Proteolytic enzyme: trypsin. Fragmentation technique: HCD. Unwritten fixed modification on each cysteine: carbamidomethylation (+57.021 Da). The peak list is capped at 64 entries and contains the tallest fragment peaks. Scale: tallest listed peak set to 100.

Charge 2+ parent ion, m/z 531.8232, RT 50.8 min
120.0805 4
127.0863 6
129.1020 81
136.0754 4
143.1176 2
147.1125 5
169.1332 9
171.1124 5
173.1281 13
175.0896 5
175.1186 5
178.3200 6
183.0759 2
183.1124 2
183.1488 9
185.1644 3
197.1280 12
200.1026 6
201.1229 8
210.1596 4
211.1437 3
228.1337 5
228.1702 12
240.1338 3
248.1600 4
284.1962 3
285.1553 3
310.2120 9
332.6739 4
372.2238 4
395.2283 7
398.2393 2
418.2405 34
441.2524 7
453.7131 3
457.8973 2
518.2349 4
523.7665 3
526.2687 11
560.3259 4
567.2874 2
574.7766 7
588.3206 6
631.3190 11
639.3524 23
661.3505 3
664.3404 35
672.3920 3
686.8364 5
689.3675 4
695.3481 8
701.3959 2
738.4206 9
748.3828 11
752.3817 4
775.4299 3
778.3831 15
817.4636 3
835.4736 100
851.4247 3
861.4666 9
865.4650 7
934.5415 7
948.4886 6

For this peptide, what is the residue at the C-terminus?
Lysine, K.

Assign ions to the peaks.
y1 +K 147.1125, y2 +T 248.1600, y3 +F 395.2283, y4 +M 526.2687, y5 +I 639.3524, y6 +V 738.4206, y7 +P 835.4736, y7++ 418.2405, y8 +V 934.5415, b2 +KV 228.1702, y1-H2O 129.1020, y7-H2O 817.4636, b2-H2O 210.1596, b2-NH3 211.1437, int PVI 310.2120, int PVIM 441.2524, int PVIMF 588.3206, int PVIMFT 689.3675, immonium F 120.0805

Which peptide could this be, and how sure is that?
KVPVIMFTK
Confidence: secure, 99%

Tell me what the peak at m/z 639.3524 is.
Assignment for m/z 639.3524: y5, i.e. the last 5 residues (IMFTK), charge 1+.